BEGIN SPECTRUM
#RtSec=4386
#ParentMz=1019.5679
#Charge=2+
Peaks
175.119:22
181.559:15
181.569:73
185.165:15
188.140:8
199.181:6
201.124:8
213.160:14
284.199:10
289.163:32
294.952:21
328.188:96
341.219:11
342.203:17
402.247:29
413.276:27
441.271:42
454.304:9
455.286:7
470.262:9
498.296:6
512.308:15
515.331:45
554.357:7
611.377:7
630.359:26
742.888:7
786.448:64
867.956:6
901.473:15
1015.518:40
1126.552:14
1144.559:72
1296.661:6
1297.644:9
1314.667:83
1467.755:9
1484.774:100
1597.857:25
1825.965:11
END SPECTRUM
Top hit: LVDLIK(ac)K(ac)ENDGVDIINR (0.90)
Elemental formula: C89H152N24O30
Monoisotopic mass: 2037.1106 Da
Matched intensity: 85%
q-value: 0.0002
Taxon: Saccharomyces cerevisiae
Order taken from the database: L1-V2, G11-V12
Assigned peaks:
y_12: 1484.774
b_3: 328.188
y_11: 1314.667
y_10: 1144.559
y_7: 786.448
y_4: 515.331
b_4: 441.271
y_9: 1015.518
y_2: 289.163
y_3: 402.247
a_4: 413.276
y_5: 630.359
y_13: 1597.857
y_1: 175.119
internal DLI: 342.203
a_2: 185.165
y_8: 901.473
b_8^2: 512.308
b_2: 213.160
y_10-H2O: 1126.552
y_15: 1825.965
internal K(ac)K(ac): 341.219
internal IK(ac): 284.199
internal K(ac)K(ac)E: 470.262
internal IK(ac)K(ac): 454.304
y_12-NH3: 1467.755
y_11-NH3: 1297.644
b_5: 554.357
y_12^2: 742.888
y_11-H2O: 1296.661

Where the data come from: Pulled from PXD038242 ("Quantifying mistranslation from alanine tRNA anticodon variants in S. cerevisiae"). In terms of species, the sample is from Saccharomyces cerevisiae. The sample: material: cells; medium: medium lacking leucine and uracil. The protease here was trypsin. Instrument and fragmentation method: Orbitrap Eclipse, HCD.